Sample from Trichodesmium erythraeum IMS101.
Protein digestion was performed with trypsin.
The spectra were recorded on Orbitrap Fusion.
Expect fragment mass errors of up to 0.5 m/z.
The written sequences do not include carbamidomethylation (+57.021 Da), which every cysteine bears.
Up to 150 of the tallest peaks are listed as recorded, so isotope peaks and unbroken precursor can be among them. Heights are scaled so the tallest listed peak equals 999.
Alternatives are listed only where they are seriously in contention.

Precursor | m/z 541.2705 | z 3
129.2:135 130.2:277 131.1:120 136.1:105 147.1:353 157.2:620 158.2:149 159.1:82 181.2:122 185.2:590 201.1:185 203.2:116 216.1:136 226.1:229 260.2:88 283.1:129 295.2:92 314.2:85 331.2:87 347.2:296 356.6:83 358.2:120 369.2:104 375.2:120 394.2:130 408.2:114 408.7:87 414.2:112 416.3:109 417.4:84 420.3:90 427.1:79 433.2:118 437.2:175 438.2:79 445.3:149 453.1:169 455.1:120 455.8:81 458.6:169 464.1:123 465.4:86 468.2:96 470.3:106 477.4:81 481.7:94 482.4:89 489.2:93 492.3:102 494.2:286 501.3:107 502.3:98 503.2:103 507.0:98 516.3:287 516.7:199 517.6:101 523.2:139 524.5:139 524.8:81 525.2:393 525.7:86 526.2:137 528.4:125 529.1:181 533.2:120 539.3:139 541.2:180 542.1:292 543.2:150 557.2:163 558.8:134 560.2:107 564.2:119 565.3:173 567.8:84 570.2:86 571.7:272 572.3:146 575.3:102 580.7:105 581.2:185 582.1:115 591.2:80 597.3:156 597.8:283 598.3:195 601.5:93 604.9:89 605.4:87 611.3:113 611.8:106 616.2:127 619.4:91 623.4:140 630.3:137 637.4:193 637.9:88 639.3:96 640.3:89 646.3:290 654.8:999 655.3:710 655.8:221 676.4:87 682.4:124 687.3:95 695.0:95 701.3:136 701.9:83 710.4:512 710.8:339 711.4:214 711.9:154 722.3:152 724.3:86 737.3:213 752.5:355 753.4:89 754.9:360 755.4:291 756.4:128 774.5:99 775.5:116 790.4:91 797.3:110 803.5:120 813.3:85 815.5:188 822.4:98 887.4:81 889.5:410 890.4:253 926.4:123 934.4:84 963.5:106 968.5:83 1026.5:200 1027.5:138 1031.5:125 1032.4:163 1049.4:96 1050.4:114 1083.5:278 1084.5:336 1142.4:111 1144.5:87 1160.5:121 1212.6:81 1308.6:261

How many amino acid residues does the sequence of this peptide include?
14 residues in total.

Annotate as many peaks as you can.
m/z 147.1: y1
m/z 157.2: a2
m/z 185.2: b2
m/z 260.2: y2
m/z 314.2: b3
m/z 347.2: y3
m/z 445.3: y7²⁺
m/z 494.2: y4
m/z 605.4: y5-H2O
m/z 623.4: y5
m/z 654.8: y11²⁺
m/z 710.4: y12-H2O²⁺
m/z 752.5: y6
m/z 753.4: y6+i
m/z 754.9: y13²⁺
m/z 889.5: y7
m/z 890.4: y7+i
m/z 1026.5: y8
m/z 1027.5: y8+i
m/z 1083.5: y9
m/z 1308.6: y11

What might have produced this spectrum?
{"IAEPQGHHEEFSIK": 0.99}

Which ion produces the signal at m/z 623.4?
m/z: 623.4 | Ion: y5 | Description: the last 5 residues (EFSIK), charge 1+

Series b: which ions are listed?
b2 and b3.

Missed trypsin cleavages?
Zero.

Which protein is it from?
Glutathione S-transferase-like (Tery_2440, Q112B9), residues 122 to 135.